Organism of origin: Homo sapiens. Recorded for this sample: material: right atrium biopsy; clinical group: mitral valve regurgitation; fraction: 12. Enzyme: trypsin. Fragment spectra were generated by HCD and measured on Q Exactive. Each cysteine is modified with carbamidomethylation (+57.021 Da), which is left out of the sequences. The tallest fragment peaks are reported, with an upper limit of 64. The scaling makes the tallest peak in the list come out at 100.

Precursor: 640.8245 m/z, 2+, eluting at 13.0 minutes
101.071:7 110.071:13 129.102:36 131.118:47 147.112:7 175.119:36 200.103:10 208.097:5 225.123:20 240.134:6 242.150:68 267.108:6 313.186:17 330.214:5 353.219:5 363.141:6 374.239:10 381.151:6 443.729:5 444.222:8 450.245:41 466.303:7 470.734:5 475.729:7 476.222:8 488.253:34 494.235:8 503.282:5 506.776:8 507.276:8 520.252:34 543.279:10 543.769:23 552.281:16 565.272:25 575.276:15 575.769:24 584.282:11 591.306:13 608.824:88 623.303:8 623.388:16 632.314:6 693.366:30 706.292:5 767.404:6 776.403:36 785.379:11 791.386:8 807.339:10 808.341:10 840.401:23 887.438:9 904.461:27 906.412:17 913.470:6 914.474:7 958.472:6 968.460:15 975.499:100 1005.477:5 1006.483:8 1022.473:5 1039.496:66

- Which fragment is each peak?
  101.071 imm(Q)
175.119 y_1
225.123 b_2-NH3
242.150 b_2
313.186 b_3
450.245 y_3
475.729 y_7-H2O 2+
476.222 y_7-NH3 2+
488.253 y_8-CH4SO 2+
520.252 y_8 2+
552.281 y_9-CH4SO 2+
565.272 y_4
575.276 y_9-H2O 2+
575.769 y_9-NH3 2+
584.282 y_9 2+
608.824 precursor-CH4SO 2+
632.314 precursor-NH3 2+
693.366 y_5
767.404 b_7-CH4SO
776.403 y_6-CH4SO
840.401 y_6
904.461 y_7-CH4SO
914.474 b_8-CH4SO
968.460 y_7
975.499 y_8-CH4SO
1022.473 y_8-NH3
1039.496 y_8

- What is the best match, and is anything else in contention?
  {"LQAQM(+15.99)KDFQR": "firm"}

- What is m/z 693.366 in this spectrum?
  The identity of the m/z 693.366 peak is y_5: the last 5 residues (KDFQR), charge 1+.